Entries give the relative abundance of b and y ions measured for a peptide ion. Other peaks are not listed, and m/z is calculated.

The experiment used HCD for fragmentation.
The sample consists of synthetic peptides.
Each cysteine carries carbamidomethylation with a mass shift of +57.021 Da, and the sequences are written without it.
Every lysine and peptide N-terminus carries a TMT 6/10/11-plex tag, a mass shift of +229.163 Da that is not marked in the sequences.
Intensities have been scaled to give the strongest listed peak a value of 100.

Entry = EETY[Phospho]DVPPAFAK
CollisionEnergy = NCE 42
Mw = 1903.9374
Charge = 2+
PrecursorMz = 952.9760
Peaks
[359.21,49] b1
[376.28,64] y1
[430.27,3] y6^2
[447.31,34] y2
[488.26,39] b2
[589.30,19] b3
[594.38,24] y3
[665.42,12] y4
[762.47,37] y5
[832.33,10] b4
[859.52,77] y6
[947.36,100] b5
[958.59,7] y7
[1046.43,15] b6

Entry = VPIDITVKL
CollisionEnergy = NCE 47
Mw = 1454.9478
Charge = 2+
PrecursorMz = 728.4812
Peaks
[329.24,100] b1
[426.29,6] b2
[489.36,45] y2
[539.38,4] b3
[588.43,20] y3
[654.40,33] b4
[689.48,25] y4
[767.49,5] b5
[802.56,10] y5
[868.53,5] b6
[917.59,8] y6
[1127.72,8] y8

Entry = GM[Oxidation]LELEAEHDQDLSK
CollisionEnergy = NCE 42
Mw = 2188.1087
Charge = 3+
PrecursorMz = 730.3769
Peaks
[287.19,26] b1
[376.28,100] y1
[434.23,16] b2
[463.31,97] y2
[536.29,20] y7^2
[547.31,23] b3
[576.39,87] y3
[676.35,47] b4
[691.42,47] y4
[789.44,21] b5
[819.48,43] y5
[918.48,17] b6
[934.50,41] y6
[989.52,9] b7
[1071.56,8] y7
[1118.56,8] b8